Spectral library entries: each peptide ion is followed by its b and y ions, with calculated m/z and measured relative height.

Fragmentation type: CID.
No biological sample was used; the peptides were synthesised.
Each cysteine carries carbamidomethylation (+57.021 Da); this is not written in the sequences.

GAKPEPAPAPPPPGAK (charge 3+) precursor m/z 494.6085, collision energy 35
<peaks>
[235.142:4] = y5++
[242.132:1] = b5++
[257.161:12] = b3
[275.171:1] = y3
[283.668:9] = y6++
[290.658:24] = b6++
[326.177:54] = b7++
[332.195:631] = y7++
[354.214:1] = b4
[367.713:2] = y8++
[372.224:2] = y4
[374.703:146] = b8++
[410.222:409] = b9++
[416.240:1000] = y9++
[451.758:9] = y10++
[458.748:63] = b10++
[469.277:6] = y5
[483.256:27] = b5
[507.274:4] = b11++
[566.330:77] = y6
[580.309:4] = b6
[604.327:4] = b13++
[613.332:12] = y13++
[651.346:542] = b7
[663.382:538] = y7
[668.356:1] = b15++
[677.380:16] = y14++
[712.898:1] = y15++
[734.420:25] = y8
[748.399:3] = b8
[819.436:218] = b9
[831.472:53] = y9
[916.489:1] = b10
</peaks>

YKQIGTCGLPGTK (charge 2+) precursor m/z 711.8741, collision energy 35
<peaks>
[248.160:42] = y2
[292.166:293] = b2
[305.182:46] = y3
[346.192:13] = b6++
[402.235:790] = y4
[417.213:11] = y8++
[420.224:305] = b3
[426.208:13] = b7++
[502.266:21] = y10++
[511.260:13] = b9++
[515.319:107] = y5
[533.308:264] = b4
[566.295:102] = y11++
[572.340:131] = y6
[588.298:22] = b11++
[590.330:75] = b5
[630.342:215] = y12++
[638.821:45] = b12++
[691.377:177] = b6
[732.371:169] = y7
[833.419:202] = y8
[851.408:52] = b7
[890.440:1000] = y9
[908.429:30] = b8
[1003.524:751] = y10
[1021.514:634] = b9
[1118.566:24] = b10
[1131.583:602] = y11
[1175.588:20] = b11
[1259.678:11] = y12
[1276.635:57] = b12
</peaks>

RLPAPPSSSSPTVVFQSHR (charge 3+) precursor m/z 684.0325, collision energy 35
<peaks>
[200.109:3] = y3++
[219.645:1] = b4++
[264.138:10] = y4++
[268.171:17] = b5++
[270.192:19] = b2
[312.178:27] = y2
[337.672:20] = y5++
[360.214:28] = b7++
[367.245:25] = b3
[387.206:54] = y6++
[399.210:75] = y3
[403.730:21] = b8++
[436.741:38] = y7++
[438.282:129] = b4
[447.246:28] = b9++
[487.264:36] = y8++
[490.762:53] = b10++
[527.268:112] = y4
[535.791:191] = y9++
[539.288:55] = b11++
[579.307:91] = y10++
[589.812:70] = b12++
[622.823:116] = y11++
[632.388:82] = b6
[639.346:270] = b13++
[666.339:778] = y12++
[674.337:1000] = y5
[688.880:35] = b14++
[709.855:49] = y13++
[719.420:123] = b7
[758.381:53] = y14++
[762.414:105] = b15++
[773.405:268] = y6
[806.452:72] = b8
[826.444:112] = b16++
[842.426:57] = y16++
[869.960:76] = b17++
[872.474:85] = y7
[890.952:70] = y17++
[893.484:123] = b9
[938.489:103] = b18++
[973.521:80] = y8
[980.516:171] = b10
[1070.574:156] = y9
[1077.569:15] = b11
[1157.606:23] = y10
[1178.616:21] = b12
[1244.638:2] = y11
[1277.685:23] = b13
[1331.670:2] = y12
[1376.753:7] = b14
[1515.755:6] = y14
[1738.912:5] = b17
</peaks>

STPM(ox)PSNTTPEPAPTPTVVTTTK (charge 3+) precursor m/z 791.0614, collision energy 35
<peaks>
[286.140:3] = b3
[349.208:13] = y3
[375.224:43] = y7++
[423.750:42] = y8++
[433.175:110] = b4
[450.256:39] = y4
[474.274:7] = y9++
[522.800:1000] = y10++
[530.228:4] = b5
[549.324:81] = y5
[558.319:15] = y11++
[606.845:997] = y12++
[617.260:111] = b6
[648.393:32] = y6
[719.893:877] = y14++
[731.303:101] = b7
[832.351:116] = b8
[846.493:293] = y8
[877.962:14] = y17++
[933.398:251] = b9
[947.541:30] = y9
[970.005:391] = y19++
[1030.451:10] = b10
[1044.594:827] = y10
[1115.631:23] = y11
[1142.573:251] = y22++
[1159.494:342] = b11
[1212.683:191] = y12
[1256.546:15] = b12
[1327.583:290] = b13
[1341.726:7] = y13
[1438.779:10] = y14
[1525.684:5] = b15
</peaks>

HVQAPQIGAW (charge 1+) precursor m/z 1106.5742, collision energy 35
<peaks>
[365.193:10] = b3
[436.230:204] = b4
[446.240:66] = y4
[533.283:16] = b5
[574.298:15] = y5
[661.342:142] = b6
[671.351:1000] = y6
[742.388:325] = y7
[774.426:697] = b7
[831.447:180] = b8
[870.447:140] = y8
[902.484:974] = b9
[969.515:42] = y9
</peaks>